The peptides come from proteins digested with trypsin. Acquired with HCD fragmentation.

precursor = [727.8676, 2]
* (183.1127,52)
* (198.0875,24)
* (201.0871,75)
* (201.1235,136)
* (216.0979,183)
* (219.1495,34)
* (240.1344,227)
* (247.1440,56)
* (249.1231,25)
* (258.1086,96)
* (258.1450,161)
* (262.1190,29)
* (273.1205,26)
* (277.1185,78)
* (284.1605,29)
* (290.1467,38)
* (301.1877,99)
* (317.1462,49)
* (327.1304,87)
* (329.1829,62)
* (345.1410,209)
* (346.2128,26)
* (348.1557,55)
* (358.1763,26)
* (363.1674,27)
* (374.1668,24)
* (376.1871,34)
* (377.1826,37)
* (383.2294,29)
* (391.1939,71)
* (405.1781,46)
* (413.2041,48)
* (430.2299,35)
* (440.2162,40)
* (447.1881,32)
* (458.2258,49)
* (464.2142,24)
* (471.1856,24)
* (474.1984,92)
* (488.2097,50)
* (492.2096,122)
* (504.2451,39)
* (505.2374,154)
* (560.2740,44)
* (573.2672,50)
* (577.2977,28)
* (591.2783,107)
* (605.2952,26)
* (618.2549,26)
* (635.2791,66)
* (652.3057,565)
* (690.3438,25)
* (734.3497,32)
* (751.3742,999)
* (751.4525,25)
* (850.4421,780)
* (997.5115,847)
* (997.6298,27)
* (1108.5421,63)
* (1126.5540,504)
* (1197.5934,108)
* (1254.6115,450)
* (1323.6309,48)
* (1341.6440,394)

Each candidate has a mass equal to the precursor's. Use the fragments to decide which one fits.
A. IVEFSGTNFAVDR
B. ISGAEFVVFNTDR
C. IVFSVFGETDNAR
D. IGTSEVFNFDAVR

Option B: ISGAEFVVFNTDR.

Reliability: high
What each peak is: [(183.1127, "b2-H2O"), (198.0875, "NT-H2O internal"), (201.0871, "AE internal"), (201.1235, "b2"), (216.0979, "NT internal"), (219.1495, "FV-CO internal"), (240.1344, "b3-H2O"), (247.1440, "FV internal"), (249.1231, "EF-CO internal"), (258.1086, "GAE internal"), (258.1450, "b3"), (262.1190, "FN internal"), (273.1205, "y2-NH3"), (277.1185, "EF internal"), (290.1467, "y2"), (301.1877, "a4"), (329.1829, "b4"), (345.1410, "SGAE internal"), (346.2128, "FVV internal"), (348.1557, "AEF internal"), (363.1674, "FNT internal"), (374.1668, "y3-NH3"), (376.1871, "y6++"), (391.1939, "y3"), (405.1781, "GAEF internal"), (430.2299, "a5"), (440.2162, "b5-H2O"), (458.2258, "b5"), (488.2097, "y4-NH3"), (505.2374, "y4"), (577.2977, "a6"), (605.2952, "b6"), (635.2791, "y5-NH3"), (652.3057, "y5"), (734.3497, "y6-NH3"), (751.3742, "y6"), (850.4421, "y7"), (997.5115, "y8"), (1108.5421, "y9-H2O"), (1126.5540, "y9"), (1197.5934, "y10"), (1254.6115, "y11"), (1323.6309, "y12-H2O"), (1341.6440, "y12")]